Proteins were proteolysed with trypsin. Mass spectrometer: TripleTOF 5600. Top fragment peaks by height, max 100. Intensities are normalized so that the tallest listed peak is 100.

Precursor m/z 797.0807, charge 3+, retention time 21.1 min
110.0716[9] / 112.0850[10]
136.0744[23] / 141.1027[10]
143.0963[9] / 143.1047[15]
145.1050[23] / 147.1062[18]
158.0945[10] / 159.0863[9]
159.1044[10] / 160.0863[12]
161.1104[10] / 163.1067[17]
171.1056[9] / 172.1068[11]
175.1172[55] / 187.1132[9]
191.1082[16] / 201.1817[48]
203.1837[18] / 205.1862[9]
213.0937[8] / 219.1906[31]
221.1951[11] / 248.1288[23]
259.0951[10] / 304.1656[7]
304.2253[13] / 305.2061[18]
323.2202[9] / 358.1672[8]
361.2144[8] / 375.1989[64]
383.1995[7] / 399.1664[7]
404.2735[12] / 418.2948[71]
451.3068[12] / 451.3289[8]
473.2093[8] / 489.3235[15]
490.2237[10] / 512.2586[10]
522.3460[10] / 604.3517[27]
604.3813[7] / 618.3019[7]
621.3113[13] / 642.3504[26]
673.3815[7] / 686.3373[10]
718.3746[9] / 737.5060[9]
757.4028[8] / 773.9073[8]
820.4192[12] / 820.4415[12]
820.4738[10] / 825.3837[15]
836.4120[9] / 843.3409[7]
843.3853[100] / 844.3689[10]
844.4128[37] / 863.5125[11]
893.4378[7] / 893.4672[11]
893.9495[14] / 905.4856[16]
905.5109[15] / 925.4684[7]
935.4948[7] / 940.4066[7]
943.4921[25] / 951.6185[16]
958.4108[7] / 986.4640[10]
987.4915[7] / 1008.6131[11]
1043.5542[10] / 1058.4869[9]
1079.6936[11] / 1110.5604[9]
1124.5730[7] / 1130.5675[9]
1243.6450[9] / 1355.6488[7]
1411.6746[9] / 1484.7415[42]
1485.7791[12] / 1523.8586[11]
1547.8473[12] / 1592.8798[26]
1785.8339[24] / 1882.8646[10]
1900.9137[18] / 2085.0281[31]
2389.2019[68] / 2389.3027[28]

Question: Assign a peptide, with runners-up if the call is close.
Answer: {"(+304.21)-LAN(+0.98)SVDIGSLRDPQQDAER": "99%"}

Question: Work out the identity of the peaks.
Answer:
| m/z | ion |
|---|---|
| 112.0850 | imm R-NH3 |
| 158.0945 | y1-NH3 |
| 175.1172 | y1 |
| 304.1656 | y2 |
| 358.1672 | y3-NH3 |
| 375.1989 | y3 |
| 418.2948 | b1 |
| 490.2237 | y4 |
| 604.3517 | b3 |
| 673.3815 | b4-H2O |
| 686.3373 | y12(2+) |
| 773.9073 | b12(2+) |
| 825.3837 | y7-H2O |
| 843.3853 | y7 |
| 893.4378 | y16(2+) |
| 905.4856 | b6 |
| 940.4066 | y8-H2O |
| 958.4108 | y8 |
| 986.4640 | y18(2+) |
| 1043.5542 | b17(2+) |
| 1484.7415 | y13 |
| 1882.8646 | y17-H2O |
| 1900.9137 | y17 |

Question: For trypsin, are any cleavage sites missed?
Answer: 1 altogether: after R11.

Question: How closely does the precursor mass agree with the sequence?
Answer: The calculated value is m/z 797.0802, and the resulting error is +0.6 ppm.

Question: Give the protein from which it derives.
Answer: Cytochrome b-c1 complex subunit Rieske, mitochondrial (Ahy_B06g084479, A0A444YS11), residues 179 to 197.

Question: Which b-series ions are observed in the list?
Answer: b1, b3, b6, b12 and b17.